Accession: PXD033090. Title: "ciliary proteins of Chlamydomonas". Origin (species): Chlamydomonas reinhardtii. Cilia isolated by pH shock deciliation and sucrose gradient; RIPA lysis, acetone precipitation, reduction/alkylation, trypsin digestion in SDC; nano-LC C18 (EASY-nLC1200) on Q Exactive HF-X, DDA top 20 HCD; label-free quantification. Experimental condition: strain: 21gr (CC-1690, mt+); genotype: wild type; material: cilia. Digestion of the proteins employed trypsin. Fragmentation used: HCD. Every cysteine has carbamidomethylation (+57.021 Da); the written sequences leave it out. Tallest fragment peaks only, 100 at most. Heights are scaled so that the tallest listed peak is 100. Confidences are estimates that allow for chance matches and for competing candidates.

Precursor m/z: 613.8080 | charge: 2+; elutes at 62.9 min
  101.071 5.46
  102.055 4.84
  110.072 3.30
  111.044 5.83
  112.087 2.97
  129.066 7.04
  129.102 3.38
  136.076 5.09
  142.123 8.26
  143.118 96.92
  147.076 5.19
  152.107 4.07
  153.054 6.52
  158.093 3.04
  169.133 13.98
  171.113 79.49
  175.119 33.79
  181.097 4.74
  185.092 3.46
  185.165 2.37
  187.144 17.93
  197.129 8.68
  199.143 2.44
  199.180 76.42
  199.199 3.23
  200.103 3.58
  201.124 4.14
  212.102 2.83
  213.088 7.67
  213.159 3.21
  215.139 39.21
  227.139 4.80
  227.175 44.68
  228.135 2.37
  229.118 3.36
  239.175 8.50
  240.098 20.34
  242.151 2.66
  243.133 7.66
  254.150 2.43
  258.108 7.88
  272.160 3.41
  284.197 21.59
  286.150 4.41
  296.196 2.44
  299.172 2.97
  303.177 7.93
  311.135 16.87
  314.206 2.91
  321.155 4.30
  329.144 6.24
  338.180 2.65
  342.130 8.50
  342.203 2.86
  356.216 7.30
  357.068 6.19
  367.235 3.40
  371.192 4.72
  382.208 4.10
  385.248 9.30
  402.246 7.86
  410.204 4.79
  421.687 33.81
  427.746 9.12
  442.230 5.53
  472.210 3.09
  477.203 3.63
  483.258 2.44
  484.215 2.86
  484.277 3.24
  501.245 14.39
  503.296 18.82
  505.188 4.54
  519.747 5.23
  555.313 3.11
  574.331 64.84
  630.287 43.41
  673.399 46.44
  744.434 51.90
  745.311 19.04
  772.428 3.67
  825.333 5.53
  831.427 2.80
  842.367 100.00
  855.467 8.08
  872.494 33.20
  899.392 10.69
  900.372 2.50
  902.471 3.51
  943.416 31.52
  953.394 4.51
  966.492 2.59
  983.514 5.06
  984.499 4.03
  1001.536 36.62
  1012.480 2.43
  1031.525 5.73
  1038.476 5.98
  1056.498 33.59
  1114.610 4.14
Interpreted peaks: y(1) at 175.12; y(2) at 338.18; y(3) at 501.25; y(4) at 630.29; y(5) at 745.31; y(6) at 842.37; y(6)++ at 421.69; y(7) at 943.42; y(7)++ at 472.21; y(8) at 1056.50; b(2) at 171.11; b(3) at 284.20; b(4) at 385.25; y(1)-NH3 at 158.09; y(2)-NH3 at 321.16; y(3)-NH3 at 484.22; y(6)-NH3 at 825.33; y(8)-H2O++ at 519.75; b(4)-H2O at 367.24; a(2) at 143.12; int. PD-CO at 185.09; int. VL-CO at 185.17; int. LT-CO at 187.14; int. LT-H2O at 197.13; int. PD at 213.09; int. VL at 213.16; int. LT at 215.14; int. VLT-H2O at 296.20; int. VLT at 314.21; int. PDE at 342.13; imm E at 102.06; imm R-NH3 at 112.09; imm Y at 136.08
Assignment: AVLTPDEYYR
Assignment confidence: 99%
Modifications: none
Explained intensity: 49%
Protein: Calcium-transporting ATPase (CHLRE_02g145100v5, A0A2K3E3U6)
Residues: 844-853
Precursor neutral mass: 1225.601 Da
Peptide ends: one end was not made by the enzyme
Order taken from the database: A1-V2